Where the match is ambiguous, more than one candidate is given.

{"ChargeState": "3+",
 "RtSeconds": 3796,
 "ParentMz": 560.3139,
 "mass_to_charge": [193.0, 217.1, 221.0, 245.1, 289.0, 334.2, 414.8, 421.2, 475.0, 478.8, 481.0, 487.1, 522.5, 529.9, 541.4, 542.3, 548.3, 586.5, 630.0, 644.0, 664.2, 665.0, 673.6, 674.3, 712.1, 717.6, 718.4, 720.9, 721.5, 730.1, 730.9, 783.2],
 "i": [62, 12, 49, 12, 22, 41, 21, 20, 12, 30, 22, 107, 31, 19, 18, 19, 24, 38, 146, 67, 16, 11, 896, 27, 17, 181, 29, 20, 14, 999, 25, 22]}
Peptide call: GYISSLDDIKEVVLK
Estimated confidence: 90%
Runners-up: none
Mods: none
Molecular formula: C76H127N17O25
Precursor error: +0.6 ppm
Explained intensity: 78%
Precursor neutral mass: 1677.920 Da
Order not fixed by the main ion series: G1-Y2, L6-D8, I9-K15
Peak labels: 730.1: y13++, 673.6: y12++, 630.0: y11++, 487.1: y13+++, 193.0: a2, 221.0: b2, 334.2: b3, 586.5: y10++, 414.8: y7++

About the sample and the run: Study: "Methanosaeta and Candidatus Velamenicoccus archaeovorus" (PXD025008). Experimental condition: run type: fraction series; organism: Methanosaeta and Candidatus Velamenicoccus archaeovorus (enrichment culture); material: cells; medium: methanogenic medium with limonene as carbon source; extract: 10 000 S pellet (10kS cells); fraction: gel slice 02. Enzymatic digestion was performed using trypsin. Acquired on LTQ Orbitrap Velos with CID. Expect fragment mass errors of up to 0.5 m/z.